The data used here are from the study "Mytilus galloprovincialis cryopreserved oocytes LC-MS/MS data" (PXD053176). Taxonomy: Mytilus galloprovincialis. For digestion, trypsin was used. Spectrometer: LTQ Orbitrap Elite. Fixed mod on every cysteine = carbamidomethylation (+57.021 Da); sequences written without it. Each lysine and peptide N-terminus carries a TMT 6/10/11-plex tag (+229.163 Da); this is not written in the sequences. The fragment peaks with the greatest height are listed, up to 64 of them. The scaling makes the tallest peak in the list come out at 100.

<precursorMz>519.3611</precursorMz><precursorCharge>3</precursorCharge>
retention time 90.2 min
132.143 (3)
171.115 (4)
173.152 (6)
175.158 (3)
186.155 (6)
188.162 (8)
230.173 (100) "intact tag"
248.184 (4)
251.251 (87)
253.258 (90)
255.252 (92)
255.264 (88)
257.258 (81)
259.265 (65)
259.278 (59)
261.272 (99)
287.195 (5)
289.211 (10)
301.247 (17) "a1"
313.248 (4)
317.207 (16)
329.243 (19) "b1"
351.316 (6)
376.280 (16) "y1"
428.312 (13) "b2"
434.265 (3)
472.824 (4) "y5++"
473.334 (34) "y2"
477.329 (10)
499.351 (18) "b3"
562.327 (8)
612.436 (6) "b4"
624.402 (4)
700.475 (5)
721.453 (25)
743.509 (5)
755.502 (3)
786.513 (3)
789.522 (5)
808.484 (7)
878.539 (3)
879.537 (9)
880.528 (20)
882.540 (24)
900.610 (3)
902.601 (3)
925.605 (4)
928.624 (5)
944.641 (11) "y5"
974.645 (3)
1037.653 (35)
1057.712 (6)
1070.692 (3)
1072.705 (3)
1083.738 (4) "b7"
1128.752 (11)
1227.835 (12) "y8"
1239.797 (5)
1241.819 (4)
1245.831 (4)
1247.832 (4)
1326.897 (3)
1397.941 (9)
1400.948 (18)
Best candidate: VVAIGGKPK
Confidence in the match: good, 90%
Runners-up: none in contention
PTMs: only the fixed ones
Precursor error: +11.9 ppm
Source protein: Heterogeneous nuclear ribonucleoprotein K (MGAL_10B008791, A0A8B6C7U1)
Species: Mytilus galloprovincialis
Neutral mass: 1555.061 Da
Order not shown by the fragments: G5-K7